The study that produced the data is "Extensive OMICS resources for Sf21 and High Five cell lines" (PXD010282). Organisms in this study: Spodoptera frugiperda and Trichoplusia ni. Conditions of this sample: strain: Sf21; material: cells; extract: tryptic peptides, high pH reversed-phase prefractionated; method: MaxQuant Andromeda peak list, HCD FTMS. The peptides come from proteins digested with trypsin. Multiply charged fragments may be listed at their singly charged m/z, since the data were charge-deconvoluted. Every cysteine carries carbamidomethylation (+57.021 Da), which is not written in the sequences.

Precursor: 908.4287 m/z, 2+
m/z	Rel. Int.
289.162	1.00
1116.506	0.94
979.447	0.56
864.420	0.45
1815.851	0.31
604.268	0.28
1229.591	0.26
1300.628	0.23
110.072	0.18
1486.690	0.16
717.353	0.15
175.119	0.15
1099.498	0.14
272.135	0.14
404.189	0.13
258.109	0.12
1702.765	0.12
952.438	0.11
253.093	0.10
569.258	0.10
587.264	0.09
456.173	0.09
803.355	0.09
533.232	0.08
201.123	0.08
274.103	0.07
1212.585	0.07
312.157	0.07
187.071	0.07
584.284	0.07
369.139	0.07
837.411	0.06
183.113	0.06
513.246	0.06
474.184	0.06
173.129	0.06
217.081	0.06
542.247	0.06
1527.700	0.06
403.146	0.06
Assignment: LSEGEALHDFIAEDNR
Confidence: near certain
Modifications: none | Molecular formula: C77H118N22O29 | Calculated monoisotopic mass: 1814.8435 Da | Precursor mass error: -0.4 ppm | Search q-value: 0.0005
Ions assigned:
- 175.119: y(1)
- 289.162: y(2)
- 404.189: y(3)
- 533.232: y(4)
- 604.268: y(5)
- 717.353: y(6)
- 864.420: y(7)
- 979.447: y(8)
- 1116.506: y(9)
- 1229.591: y(10)
- 1300.628: y(11)
- 1486.690: y(13)
- 1702.765: y(15)
- 201.123: b(2)
- 587.264: b(6)
- 837.411: b(8)
- 952.438: b(9)
- 1099.498: b(10)
- 1212.585: b(11)
- 1527.700: b(14)
- 272.135: y(2)-17
- 183.113: b(2)-18
- 312.157: b(3)-18
- 569.258: b(6)-18
- 173.129: a(2)
- 1815.851: parent
- 187.071: internal EG
- 217.081: internal SE
- 253.093: internal HD
- 258.109: internal GEA
- 274.103: internal SEG
- 403.146: internal SEGE
- 513.246: internal LHDF
- 110.072: imm(H)